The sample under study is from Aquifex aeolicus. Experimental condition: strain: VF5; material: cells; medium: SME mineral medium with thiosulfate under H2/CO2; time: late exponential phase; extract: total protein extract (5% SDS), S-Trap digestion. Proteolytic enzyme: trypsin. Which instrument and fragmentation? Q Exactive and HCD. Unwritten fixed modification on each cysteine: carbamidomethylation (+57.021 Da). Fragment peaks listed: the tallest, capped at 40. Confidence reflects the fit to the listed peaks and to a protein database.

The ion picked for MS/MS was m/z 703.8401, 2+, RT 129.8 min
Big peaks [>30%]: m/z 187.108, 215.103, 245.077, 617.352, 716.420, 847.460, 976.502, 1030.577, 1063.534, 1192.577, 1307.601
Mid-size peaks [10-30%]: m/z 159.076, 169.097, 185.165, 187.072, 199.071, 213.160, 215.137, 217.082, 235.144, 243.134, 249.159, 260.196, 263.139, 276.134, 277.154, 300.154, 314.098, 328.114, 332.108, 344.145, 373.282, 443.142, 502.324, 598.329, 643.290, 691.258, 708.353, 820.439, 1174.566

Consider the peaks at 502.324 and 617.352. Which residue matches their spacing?
The gap equals 115.028 and corresponds to aspartate (D), which has a residue mass of 115.027.

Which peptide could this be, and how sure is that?
VDESEMVDELLK (99%)

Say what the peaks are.
- a2, 187.108
- internal-ES-H2O, 199.071
- b2, 215.103
- internal-ES, 217.082
- internal-EL, 243.134
- internal-DE, 245.077
- y2, 260.196
- internal-DES-H2O, 314.098
- internal-DES, 332.108
- b3, 344.145
- y3, 373.282
- y4, 502.324
- y5, 617.352
- b6, 691.258
- y6, 716.420
- y7, 847.460
- y8, 976.502
- y9, 1063.534
- y10-H2O, 1174.566
- y10, 1192.577
- y11, 1307.601

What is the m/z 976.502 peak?
Assignment for m/z 976.502: y8, i.e. the last 8 residues (EMVDELLK), charge 1+.